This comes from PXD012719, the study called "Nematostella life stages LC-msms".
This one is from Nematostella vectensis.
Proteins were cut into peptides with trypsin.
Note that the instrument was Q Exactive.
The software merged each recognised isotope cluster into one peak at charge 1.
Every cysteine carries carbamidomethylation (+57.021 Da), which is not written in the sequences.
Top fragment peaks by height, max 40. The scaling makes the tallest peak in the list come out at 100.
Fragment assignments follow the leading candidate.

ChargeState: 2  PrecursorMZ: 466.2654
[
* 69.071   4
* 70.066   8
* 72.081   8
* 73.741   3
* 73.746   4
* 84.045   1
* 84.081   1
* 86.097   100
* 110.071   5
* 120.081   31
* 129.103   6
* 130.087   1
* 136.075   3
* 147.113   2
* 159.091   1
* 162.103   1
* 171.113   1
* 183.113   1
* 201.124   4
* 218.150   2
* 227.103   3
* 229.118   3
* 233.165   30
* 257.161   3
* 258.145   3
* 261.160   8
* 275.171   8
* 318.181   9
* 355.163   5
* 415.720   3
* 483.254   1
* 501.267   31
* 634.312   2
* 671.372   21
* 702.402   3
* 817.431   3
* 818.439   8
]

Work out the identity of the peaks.
y1+ +K (147.11), y2+ +Q (275.17), y4+ +PE (501.27), y6+ +GL (671.37), y7+ +F (818.44), b2+ +IF (261.16), b3+ +G (318.18), y1-H2O+ (129.10), y1-NH3+ (130.09), y2-H2O+ (257.16), y2-NH3+ (258.15), y4-H2O+ (483.25), a2+ (233.17), GL internal (171.11), PE internal (227.10), PEQ internal (355.16), P immonium (70.07), E-H2O immonium (84.05), K-NH3 immonium (84.08), L/I immonium (86.10), F immonium (120.08)

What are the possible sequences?
IFGLPEQK (0.99)

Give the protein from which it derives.
Multifunctional protein CAD (NEMVEDRAFT_v1g189113, A7SF31), residues 1748 to 1755; the same sequence is also encoded elsewhere (other genes: 1).

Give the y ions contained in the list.
y1, y2, y4, y6 and y7.

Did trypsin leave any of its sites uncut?
Missed sites: 0.

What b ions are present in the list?
b2 and b3.